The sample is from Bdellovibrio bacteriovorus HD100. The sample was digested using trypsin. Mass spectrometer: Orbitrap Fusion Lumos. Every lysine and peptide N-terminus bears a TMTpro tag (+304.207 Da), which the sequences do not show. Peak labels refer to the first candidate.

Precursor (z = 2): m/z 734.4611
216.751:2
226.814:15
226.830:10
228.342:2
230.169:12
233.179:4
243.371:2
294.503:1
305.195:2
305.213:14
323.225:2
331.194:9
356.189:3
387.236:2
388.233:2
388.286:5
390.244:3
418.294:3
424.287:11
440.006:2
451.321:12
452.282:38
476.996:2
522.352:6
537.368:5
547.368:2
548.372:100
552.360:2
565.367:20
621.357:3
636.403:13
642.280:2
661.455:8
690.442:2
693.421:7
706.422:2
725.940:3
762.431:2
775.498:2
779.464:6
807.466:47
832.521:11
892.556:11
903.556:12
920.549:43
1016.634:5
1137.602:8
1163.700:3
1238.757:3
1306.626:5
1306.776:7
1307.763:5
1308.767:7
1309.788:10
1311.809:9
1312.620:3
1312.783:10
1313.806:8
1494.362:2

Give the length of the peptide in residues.
The peptide has 8 residues.

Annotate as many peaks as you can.
451.321: y1 | 548.372: y2 | 661.455: y3 | 775.498: y4 | 832.521: y5 | 903.556: y6 | 1016.634: y7 | 452.282: b1 | 565.367: b2 | 636.403: b3 | 693.421: b4 | 807.466: b5 | 920.549: b6 | 424.287: a1 | 537.368: a2 | 892.556: a6 | 356.189: internal-IAGN | 305.213: cleaved tag

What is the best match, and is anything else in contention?
FIAGNIPK (99%)

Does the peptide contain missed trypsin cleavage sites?
None present.

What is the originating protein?
Hydrolase, alpha/beta fold family (Bd2417, Q6MKH5), residues 119 to 126.